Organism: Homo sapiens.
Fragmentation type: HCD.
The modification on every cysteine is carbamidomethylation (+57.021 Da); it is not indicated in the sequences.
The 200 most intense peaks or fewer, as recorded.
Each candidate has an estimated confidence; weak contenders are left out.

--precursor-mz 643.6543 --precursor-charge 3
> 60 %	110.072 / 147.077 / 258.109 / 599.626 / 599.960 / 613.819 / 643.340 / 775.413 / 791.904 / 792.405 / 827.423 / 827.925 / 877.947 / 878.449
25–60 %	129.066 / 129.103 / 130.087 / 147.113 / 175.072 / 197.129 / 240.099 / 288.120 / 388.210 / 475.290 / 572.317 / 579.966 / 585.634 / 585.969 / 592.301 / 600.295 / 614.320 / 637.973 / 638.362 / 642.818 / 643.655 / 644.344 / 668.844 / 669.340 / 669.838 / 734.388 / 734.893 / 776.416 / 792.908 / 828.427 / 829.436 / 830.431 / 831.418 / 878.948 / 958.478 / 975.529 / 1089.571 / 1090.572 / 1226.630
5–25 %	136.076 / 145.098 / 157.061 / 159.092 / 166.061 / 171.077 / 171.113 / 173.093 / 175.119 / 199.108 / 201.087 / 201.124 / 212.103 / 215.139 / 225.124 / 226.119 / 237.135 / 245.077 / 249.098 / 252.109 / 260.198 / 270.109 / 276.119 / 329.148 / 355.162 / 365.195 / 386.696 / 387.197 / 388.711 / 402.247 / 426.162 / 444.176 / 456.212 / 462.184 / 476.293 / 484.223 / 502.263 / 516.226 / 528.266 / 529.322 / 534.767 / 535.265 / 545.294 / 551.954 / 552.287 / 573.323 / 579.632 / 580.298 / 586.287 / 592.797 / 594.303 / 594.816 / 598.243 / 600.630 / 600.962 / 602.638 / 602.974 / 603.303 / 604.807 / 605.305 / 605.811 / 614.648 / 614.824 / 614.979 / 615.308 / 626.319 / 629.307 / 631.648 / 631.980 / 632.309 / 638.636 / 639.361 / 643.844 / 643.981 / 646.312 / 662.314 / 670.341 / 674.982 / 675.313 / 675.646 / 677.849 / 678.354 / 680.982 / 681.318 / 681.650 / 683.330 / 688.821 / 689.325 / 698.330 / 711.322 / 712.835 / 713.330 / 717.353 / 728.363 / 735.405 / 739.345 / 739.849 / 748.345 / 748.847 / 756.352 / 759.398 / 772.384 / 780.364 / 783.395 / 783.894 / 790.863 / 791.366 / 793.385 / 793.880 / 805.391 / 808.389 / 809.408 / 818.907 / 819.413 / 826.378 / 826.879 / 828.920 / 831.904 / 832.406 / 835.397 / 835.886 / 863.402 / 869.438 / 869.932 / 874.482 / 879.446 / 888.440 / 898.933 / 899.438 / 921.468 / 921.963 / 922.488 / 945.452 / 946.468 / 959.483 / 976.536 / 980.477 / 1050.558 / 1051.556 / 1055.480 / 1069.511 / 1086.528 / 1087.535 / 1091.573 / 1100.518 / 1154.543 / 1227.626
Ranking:
* SSTADIQHNTVHYGSALK - firm, 99%
Precursor error: +1.2 ppm; Bonds covered: 16 of 17; Protein match: Carbohydrate sulfotransferase 8 (CHST8, Q9H2A9); Residues: 217-234; Species: Homo sapiens; Order not fixed by the main ion series: S15-A16
Marked peaks: imm H at 110.072, y1-H2O at 129.103, y1-NH3 at 130.087, imm Y at 136.076, internal TA-CO at 145.098, a2 at 147.077, y1 at 147.113, b2-H2O at 157.061, internal TA at 173.093, b2 at 175.072, y4-NH3++ at 201.124, internal VH at 237.135, internal HN at 252.109, b3-H2O at 258.109, y2 at 260.198, internal TAD-H2O at 270.109, b3 at 276.119, internal TAD at 288.120, b4-H2O at 329.148, y7++ at 388.210, y7++ 13C at 388.711, b5-H2O at 444.176, b5 at 462.184, y5 at 475.290, y5 13C at 476.293, y10++ at 545.294, y15+++ at 551.954, y15+++ 13C at 552.287, y16+++ at 585.634, y16+++ 13C at 585.969, y11-NH3++ at 605.305, y11-NH3++ 13C at 605.811, y11++ at 613.819, y11++ 13C at 614.320, y17+++ at 614.648, y11++ 13C2 at 614.824, y17+++ 13C at 614.979, y17+++ 13C2 at 615.308, parent-NH3+++ at 637.973, parent+++ at 643.655, b12++ at 646.312, y12-H2O++ at 668.844, y12-NH3++ at 669.340, y12-NH3++ 13C at 669.838, y12-NH3++ 13C2 at 670.341, y12++ at 677.849, y12++ 13C at 678.354, y13++ at 734.388, y13++ 13C at 734.893, b14++ at 756.352, y7 at 775.413, y7 13C at 776.416, y14-NH3++ at 783.395, y14-NH3++ 13C at 783.894, b15-H2O++ at 790.863, b15-H2O++ 13C at 791.366, y14++ at 791.904, y14++ 13C at 792.405, y14++ 13C2 at 792.908, y15-NH3++ at 818.907, y15-NH3++ 13C at 819.413, b16-H2O++ at 826.378, b16-NH3++ at 826.879, y15++ at 827.423, y15++ 13C at 827.925, y15++ 13C2 at 828.427, y16-NH3++ at 869.438, y16-NH3++ 13C at 869.932, y8 at 874.482, y16++ at 877.947, y16++ 13C at 878.449, y16++ 13C2 at 878.948, y16++ 13C3 at 879.446, y17++ at 921.468, y17++ 13C at 921.963, y9 at 975.529, y9 13C at 976.536, b10 at 1055.480, y10 at 1089.571, y10 13C at 1090.572, y10 13C2 at 1091.573, b11 at 1154.543, y11 at 1226.630, y11 13C at 1227.626